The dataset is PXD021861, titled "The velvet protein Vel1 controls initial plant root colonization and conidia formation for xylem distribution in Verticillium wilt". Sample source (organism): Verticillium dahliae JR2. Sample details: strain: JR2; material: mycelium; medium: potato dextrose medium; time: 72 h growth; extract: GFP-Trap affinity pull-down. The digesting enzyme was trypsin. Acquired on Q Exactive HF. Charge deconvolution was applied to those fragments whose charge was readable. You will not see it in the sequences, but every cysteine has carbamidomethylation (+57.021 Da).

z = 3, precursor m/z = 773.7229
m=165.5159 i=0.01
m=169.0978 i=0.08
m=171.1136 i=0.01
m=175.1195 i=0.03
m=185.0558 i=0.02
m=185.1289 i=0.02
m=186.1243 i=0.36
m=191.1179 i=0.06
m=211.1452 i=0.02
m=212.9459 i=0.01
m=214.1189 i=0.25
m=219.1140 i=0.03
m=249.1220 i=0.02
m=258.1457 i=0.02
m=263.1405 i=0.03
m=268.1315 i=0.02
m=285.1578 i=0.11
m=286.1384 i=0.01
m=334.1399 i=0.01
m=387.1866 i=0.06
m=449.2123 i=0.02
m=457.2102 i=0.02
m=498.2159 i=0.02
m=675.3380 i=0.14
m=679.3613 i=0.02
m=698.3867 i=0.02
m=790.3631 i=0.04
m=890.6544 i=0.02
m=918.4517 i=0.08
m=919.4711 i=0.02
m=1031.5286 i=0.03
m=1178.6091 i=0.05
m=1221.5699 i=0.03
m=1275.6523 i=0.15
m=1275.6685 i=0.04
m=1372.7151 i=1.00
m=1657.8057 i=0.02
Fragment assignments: 175.1195: y1, 675.3380: y4, 790.3631: y5, 918.4517: y6, 1031.5286: y7, 1178.6091: y8, 1275.6685: y9, 1372.7151: y10, 214.1189: b2, 285.1578: b3, 268.1315: b3-NH3, 186.1243: a2, 171.1136: internal VA, 191.1179: internal AF-CO, 219.1140: internal AF, 286.1384: internal GLD, 387.1866: internal TGLD, 457.2102: internal DPPF, 698.3867: internal PPFLKD
Sequence: NVAFETGLDPPFLKDWQWR
Reliability: 99%
Also possible: none in contention
Elemental formula: C110H155N27O29
Bonds covered: 10 of 18
Protein: Phosphoketolase (BJF96_g5862, A0A2J8DGH6)
Protein positions: 793-811
Precursor neutral mass: 2318.147 Da
Residues the ladder does not order: N1-V2, F4-D9, W16-W18